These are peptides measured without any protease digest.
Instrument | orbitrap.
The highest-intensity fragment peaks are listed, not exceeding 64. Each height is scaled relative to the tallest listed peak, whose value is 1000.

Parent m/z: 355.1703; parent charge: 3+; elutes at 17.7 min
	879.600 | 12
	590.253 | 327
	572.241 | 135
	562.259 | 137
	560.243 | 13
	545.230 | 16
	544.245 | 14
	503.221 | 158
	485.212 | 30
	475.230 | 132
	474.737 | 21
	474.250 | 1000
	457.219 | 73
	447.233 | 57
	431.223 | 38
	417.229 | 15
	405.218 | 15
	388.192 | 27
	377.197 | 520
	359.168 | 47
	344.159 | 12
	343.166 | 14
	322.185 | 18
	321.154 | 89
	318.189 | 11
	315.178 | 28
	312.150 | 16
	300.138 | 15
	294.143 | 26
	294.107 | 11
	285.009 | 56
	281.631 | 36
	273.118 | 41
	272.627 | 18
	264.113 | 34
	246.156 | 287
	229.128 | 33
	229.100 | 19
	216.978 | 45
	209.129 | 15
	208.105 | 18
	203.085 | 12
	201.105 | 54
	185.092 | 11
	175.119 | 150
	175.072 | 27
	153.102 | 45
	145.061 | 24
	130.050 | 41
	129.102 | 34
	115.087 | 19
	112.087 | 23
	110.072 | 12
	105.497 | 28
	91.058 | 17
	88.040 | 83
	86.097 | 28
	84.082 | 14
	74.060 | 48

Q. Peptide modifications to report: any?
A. Nope.

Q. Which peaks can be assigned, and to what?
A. 88.040 a1 | 112.087 immonium R-NH3 | 145.061 int(SG) | 175.072 a2 | 175.119 y1 | 185.092 int(SP) | 201.105 int(PM-CO) | 203.085 int(MA) | 229.100 int(PM) | 229.128 y2-NH3 | 246.156 y2 | 300.138 int(PMA) | 344.159 b7^2 | 359.168 b3 | 377.197 y3 | 388.192 int(SRSG) | 431.223 y8^2 | 457.219 y4-NH3 | 474.250 y4 | 474.737 y9^2 | 475.230 a5 | 485.212 b5-H2O | 503.221 b5 | 562.259 a6 | 572.241 b6-H2O | 590.253 b6

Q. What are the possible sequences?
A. DSRSGSPMAR
Match confidence: 99%
Competing matches: n/a

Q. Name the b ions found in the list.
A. b3, b5, b6 and b7.

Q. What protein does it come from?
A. Myelin basic protein (MBP, P02686), residues 294 to 303.

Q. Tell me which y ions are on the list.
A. y1, y2, y3, y4, y8 and y9.

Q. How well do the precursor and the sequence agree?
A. The calculated m/z comes out at 355.1698, for an error of +1.3 ppm.